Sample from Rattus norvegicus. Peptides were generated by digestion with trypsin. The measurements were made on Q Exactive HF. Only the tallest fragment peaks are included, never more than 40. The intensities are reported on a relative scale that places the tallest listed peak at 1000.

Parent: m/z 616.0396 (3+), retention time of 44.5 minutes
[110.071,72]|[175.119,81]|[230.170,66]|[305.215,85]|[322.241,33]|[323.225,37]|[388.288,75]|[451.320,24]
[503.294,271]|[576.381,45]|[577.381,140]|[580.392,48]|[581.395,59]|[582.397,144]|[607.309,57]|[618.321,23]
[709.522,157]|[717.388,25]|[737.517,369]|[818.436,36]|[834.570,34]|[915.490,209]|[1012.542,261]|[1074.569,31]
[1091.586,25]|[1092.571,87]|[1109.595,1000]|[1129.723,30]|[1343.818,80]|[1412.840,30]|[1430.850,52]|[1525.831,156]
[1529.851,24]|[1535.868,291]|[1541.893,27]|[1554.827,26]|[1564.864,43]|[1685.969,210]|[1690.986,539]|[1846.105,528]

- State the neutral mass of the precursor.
  Taking the proton mass 1.00728 off the m/z and then multiplying by 3 gives 1845.097 Da.

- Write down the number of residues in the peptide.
  11 residues.

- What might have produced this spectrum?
  [+304.2071]-K[+304.2071]PPPTVDSLQR
Certainty: high

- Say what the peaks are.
  y1 at 175.119; tag ion at 305.215; y4 at 503.294; PPPTVD internal at 607.309; y5 at 618.321; a1 at 709.522; y6 at 717.388; b1 at 737.517; y7 at 818.436; b2 at 834.570; y8 at 915.490; y9 at 1012.542; y10-H2O at 1091.586; y10-NH3 at 1092.571; y10 at 1109.595; b5 at 1129.723; b7 at 1343.818; b8-H2O at 1412.840; b8 at 1430.850; precursor at 1846.105